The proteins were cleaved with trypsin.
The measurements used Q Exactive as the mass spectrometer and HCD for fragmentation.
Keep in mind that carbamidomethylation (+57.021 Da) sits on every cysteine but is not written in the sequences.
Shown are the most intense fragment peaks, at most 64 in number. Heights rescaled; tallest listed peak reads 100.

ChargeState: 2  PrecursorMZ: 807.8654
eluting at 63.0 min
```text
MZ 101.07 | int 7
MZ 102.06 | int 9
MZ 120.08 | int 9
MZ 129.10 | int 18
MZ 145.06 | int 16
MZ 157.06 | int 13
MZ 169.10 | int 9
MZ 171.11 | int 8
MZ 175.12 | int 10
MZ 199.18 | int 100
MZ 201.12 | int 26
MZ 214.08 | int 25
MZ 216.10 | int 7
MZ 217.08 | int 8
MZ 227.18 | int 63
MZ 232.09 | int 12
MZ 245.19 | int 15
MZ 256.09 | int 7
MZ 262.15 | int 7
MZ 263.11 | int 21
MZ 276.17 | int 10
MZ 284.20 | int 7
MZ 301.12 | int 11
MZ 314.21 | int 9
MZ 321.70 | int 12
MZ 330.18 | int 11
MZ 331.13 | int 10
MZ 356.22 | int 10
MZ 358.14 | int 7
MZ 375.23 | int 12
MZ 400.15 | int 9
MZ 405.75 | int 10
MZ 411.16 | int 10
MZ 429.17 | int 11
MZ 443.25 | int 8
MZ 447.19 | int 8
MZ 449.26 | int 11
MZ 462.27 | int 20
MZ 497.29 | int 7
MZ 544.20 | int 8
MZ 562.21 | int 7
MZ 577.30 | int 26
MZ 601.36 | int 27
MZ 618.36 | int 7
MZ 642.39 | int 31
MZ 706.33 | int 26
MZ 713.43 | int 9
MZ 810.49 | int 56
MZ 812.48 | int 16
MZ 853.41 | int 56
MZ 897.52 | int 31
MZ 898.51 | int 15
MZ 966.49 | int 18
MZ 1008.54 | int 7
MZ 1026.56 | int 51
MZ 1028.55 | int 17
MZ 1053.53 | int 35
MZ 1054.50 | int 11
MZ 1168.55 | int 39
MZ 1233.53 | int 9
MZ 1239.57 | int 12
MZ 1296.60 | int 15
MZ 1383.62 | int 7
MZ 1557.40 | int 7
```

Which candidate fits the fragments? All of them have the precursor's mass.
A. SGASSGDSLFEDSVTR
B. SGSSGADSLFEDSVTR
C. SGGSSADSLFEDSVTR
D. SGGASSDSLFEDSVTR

B, i.e. SGSSGADSLFEDSVTR. Matched b and y ions stand at 14 for A, 17 for B, 14 for C and 13 for D.

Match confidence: very strong
Fragment annotation:
ion	m/z
imm. E	102.06
imm. F	120.08
b_2	145.06
y_1	175.12
b_3-H2O	214.08
internal SGA	216.10
b_3	232.09
y_2	276.17
b_4-H2O	301.12
internal SGAD	331.13
b_5-H2O	358.14
y_3	375.23
b_6-H2O	429.17
b_6	447.19
y_4	462.27
b_7-H2O	544.20
b_7	562.21
y_5	577.30
y_6	706.33
y_7	853.41
y_8	966.49
y_9	1053.53
y_10	1168.55
y_11	1239.57
y_12	1296.60
y_13	1383.62